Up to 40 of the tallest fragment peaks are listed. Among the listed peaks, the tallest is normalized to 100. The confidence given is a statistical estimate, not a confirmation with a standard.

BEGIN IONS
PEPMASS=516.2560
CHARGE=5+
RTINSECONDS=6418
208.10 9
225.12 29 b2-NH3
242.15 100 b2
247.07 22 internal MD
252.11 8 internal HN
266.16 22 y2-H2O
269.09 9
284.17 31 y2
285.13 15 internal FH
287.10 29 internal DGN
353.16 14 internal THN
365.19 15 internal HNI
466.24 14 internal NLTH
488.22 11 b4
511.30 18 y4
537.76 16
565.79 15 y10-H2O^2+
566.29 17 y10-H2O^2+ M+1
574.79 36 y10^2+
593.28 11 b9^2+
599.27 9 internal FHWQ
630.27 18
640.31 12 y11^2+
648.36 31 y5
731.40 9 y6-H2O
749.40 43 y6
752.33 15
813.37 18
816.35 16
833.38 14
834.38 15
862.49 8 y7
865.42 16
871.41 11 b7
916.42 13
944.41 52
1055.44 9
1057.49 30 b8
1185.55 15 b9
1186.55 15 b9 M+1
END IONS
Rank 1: LQMDVFHWQIMDGNLTHNIHK
Assignment confidence: 99%
Elemental formula: C115H173N33O31S2
Calculated mass: 2576.2417 Da
Error: +0.8 ppm
Share of listed intensity explained: 73%
Backbone bonds with an ion: 12 of 20
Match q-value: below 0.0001

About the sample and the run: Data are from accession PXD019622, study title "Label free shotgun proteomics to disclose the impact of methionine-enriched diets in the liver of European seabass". Biological source: Dicentrarchus labrax. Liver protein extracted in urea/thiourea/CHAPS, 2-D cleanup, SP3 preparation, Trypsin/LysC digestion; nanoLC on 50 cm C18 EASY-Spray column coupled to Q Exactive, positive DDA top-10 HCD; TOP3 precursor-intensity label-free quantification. Sample conditions: material: liver; time: 85 days of feeding. The peptides result from digestion with trypsin. Measured on Q Exactive.